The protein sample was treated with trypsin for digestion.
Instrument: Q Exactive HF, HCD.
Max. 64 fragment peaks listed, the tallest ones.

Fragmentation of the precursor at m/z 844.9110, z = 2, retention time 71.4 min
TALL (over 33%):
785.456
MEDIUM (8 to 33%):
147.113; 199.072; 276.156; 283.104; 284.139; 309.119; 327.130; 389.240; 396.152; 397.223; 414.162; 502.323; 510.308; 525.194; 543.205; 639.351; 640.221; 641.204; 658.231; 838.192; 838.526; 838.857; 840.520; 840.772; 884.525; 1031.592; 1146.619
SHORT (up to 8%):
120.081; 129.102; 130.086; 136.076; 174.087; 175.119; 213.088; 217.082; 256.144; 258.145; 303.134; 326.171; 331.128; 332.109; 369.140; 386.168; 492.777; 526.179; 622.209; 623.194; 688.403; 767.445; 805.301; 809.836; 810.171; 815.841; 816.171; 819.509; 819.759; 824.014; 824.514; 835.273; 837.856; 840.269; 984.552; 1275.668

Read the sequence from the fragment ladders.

The precursor appears at m/z 844.9110 with charge 2+; its neutral mass is 1687.807 Da.

For the y series, read from the C-terminus and start from water plus a proton (19.018):
y1 147.113: +128.095 = K
y2 276.156: +129.043 = E
y3 389.240: +113.084 = L/I
y4 502.323: +113.083 = L/I
y5 688.403: +186.080 = W
y6 785.456: +97.053 = P
y7 884.525: +99.069 = V
y8 1031.592: +147.067 = F
y9 1146.619: +115.027 = D
y10 1275.668: +129.049 = E
Step from the final y ion to the whole peptide (MH+): 413.15 = a gap (residues unknown)

b series, N-terminal residue first, counted from a proton (1.007):
b2 213.088: +212.081 = possibly D + P (order not shown)
b3 327.130: +114.042 = N
b4 414.162: +87.032 = S
b5 543.205: +129.043 = E
b6 658.231: +115.026 = D
b7 805.301: +147.070 = F

Together the steps give [212.081 Da]NSEDFVPWLLEK, with each open stretch written as its mass. L stands for leucine or isoleucine, which have the same mass.

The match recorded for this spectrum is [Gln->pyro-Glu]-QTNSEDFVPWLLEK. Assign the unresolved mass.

212.081 Da is [Gln->pyro-Glu]-QT, whose residues add up to 212.080.
The peptide's calculated mass is 1687.809 Da.

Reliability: 99%
Fragment assignments: {"y1": 147.113, "y2": 276.156, "y3": 389.240, "y4": 502.323, "y5": 688.403, "y6": 785.456, "y7": 884.525, "y8": 1031.592, "y9": 1146.619, "y10": 1275.668, "b2": 213.088, "b3": 327.130, "b4": 414.162, "b5": 543.205, "b6": 658.231, "b7": 805.301, "y1-H2O": 129.102, "y1-NH3": 130.086, "y2-H2O": 258.145, "y6-H2O": 767.445, "b3-H2O": 309.119, "b4-H2O": 396.152, "b5-H2O": 525.194, "b5-NH3": 526.179, "b6-H2O": 640.221, "b6-NH3": 641.204, "a4": 386.168, "SE-H2O internal": 199.072, "SE internal": 217.082, "PW-CO internal": 256.144, "PW internal": 284.139, "SED internal": 332.109, "PWL internal": 397.223, "PWLL internal": 510.308, "PWLLE internal": 639.351, "imm. F": 120.081}